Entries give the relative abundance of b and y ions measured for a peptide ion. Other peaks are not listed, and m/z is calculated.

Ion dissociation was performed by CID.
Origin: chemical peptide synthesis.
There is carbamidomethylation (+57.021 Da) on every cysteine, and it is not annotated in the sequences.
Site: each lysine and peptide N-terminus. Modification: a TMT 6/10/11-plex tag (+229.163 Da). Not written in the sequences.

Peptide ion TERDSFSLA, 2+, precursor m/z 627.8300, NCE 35
526.764 [100] b7^2 | 366.198 [90] b4^2 | 583.306 [74] b8^2 | 460.260 [21] b2
795.400 [16] y7 | 483.248 [14] b6^2 | 731.389 [14] b4 | 1052.521 [14] b7
409.714 [13] b5^2 | 965.489 [7] b6 | 331.218 [6] b1 | 924.442 [6] y8
203.139 [3] y2 | 818.421 [3] b5 | 524.271 [2] y5 | 616.362 [2] b3
290.171 [1] y3

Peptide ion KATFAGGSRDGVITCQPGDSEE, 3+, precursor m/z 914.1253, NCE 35
1054.570 [100] b16^2 | 860.001 [39] b13^2 | 633.236 [32] y6 | 803.459 [21] b12^2
725.414 [15] b10^2 | 1189.120 [12] b19^2 | 990.540 [10] b15^2 | 1022.373 [4] y9
1041.955 [4] y20^2 | 1131.607 [4] b18^2 | 753.925 [3] b11^2 | 1232.636 [3] b20^2
1291.547 [3] y12 | 489.313 [2] b5^2 | 667.901 [2] b9^2 | 761.295 [2] y7
882.379 [2] y17^2 | 977.618 [2] b5 | 991.431 [2] y19^2 | 517.824 [1] b6^2
587.428 [1] b1 | 853.868 [1] y16^2 | 1135.457 [1] y10 | 1297.158 [1] b21^2

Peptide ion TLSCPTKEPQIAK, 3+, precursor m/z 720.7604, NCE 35
688.456 [100] y4 | 785.508 [70] y5 | 915.532 [24] y12^2 | 800.942 [22] b10^2
735.458 [21] y9^2 | 858.990 [20] y11^2 | 623.865 [19] b7^2 | 857.484 [17] b11^2
447.313 [16] y2 | 815.474 [16] y10^2 | 691.365 [14] b4 | 376.276 [12] y1
531.334 [12] b3 | 560.397 [12] y3 | 893.003 [11] b12^2 | 914.551 [11] y6
331.218 [10] b1 | 636.408 [7] y7^2 | 444.302 [5] b2 | 1375.766 [5] b8
736.913 [4] b9^2 | 889.465 [3] b6 | 393.258 [2] y5^2 | 686.932 [2] y8^2
1469.909 [2] y9 | 1271.809 [1] y7

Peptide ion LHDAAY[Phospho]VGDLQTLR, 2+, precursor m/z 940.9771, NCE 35
595.340 [100] b3 | 630.393 [84] y5 | 1286.614 [84] y11 | 901.510 [81] y8
1251.561 [67] b9 | 737.414 [18] b5 | 802.442 [18] y7 | 666.377 [17] b4
343.254 [13] b1 | 1215.577 [13] y10 | 1401.641 [13] y12 | 1538.700 [13] y13
1079.512 [12] b7 | 980.444 [11] b6 | 1144.540 [11] y9 | 480.313 [10] b2
769.854 [9] y13^2 | 1364.645 [8] b10 | 517.309 [6] y4 | 745.420 [6] y6
853.921 [6] b13^2 | 1492.703 [6] b11 | 626.284 [5] b9^2 | 746.855 [5] b11^2
1136.534 [5] b8 | 1706.835 [5] b13 | 701.324 [4] y12^2 | 389.251 [3] y3
682.826 [3] b10^2 | 797.379 [3] b12^2 | 288.203 [2] y2 | 540.260 [2] b7^2
451.259 [1] y8^2 | 572.774 [1] y9^2

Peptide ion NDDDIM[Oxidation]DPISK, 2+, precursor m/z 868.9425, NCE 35
673.445 [100] y4 | 1064.440 [53] b7 | 689.294 [22] b4 | 574.267 [17] b3
1048.591 [10] y7 | 1163.618 [9] y8 | 459.240 [8] b2 | 463.308 [8] y2
802.378 [5] b5 | 376.276 [4] y1 | 1278.645 [4] y9 | 788.472 [3] y5
1274.577 [3] b9 | 344.213 [2] b1 | 935.507 [2] y6 | 949.413 [2] b6

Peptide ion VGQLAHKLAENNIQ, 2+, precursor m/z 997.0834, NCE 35
924.049 [100] b13^2 | 867.507 [67] b12^2 | 753.464 [32] b10^2 | 810.485 [22] b11^2
688.943 [17] b9^2 | 653.424 [16] b8^2 | 698.440 [12] b5 | 596.882 [11] b7^2
835.499 [10] b6 | 1158.668 [10] y8 | 514.319 [9] b3 | 627.403 [8] b4
1192.757 [8] b7 | 1295.727 [8] y9 | 1305.841 [6] b8 | 1366.764 [6] y10
1376.878 [4] b9 | 1664.928 [4] y13 | 801.410 [3] y7 | 832.968 [3] y13^2
329.239 [2] b1 | 386.260 [2] b2 | 1479.848 [2] y11 | 1505.920 [2] b10
688.326 [1] y6

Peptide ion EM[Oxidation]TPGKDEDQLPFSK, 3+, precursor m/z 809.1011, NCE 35
707.429 [100] y4 | 739.366 [70] b9^2 | 859.937 [30] b11^2 | 948.572 [30] y6
617.331 [22] b7^2 | 910.004 [22] y12^2 | 376.276 [9] y1 | 681.852 [9] b8^2
820.513 [9] y5 | 1192.641 [9] y8 | 359.213 [4] b1 | 410.760 [4] y5^2
463.308 [4] y2 | 607.296 [4] b3 | 1063.599 [4] y7

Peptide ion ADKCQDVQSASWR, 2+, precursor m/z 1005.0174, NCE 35
797.404 [100] y11^2 | 833.426 [88] y7 | 1176.608 [79] b6 | 1593.801 [16] y11
416.234 [13] b2 | 854.917 [9] y12^2 | 917.962 [9] b12^2 | 588.808 [8] b6^2
734.358 [7] y6 | 1275.677 [7] b7 | 824.922 [6] b11^2 | 1236.543 [6] y10
1403.735 [6] b8 | 606.299 [5] y5 | 702.371 [5] b8^2 | 773.492 [5] b3
781.406 [4] b10^2 | 948.453 [4] y8 | 1061.581 [4] b5 | 745.887 [3] b9^2
1076.512 [3] y9 | 1561.804 [3] b10 | 448.230 [2] y3 | 519.267 [2] y4
933.523 [2] b4 | 1490.767 [2] b9 | 1648.837 [2] b11 | 1708.827 [2] y12
1834.916 [2] b12 | 638.342 [1] b7^2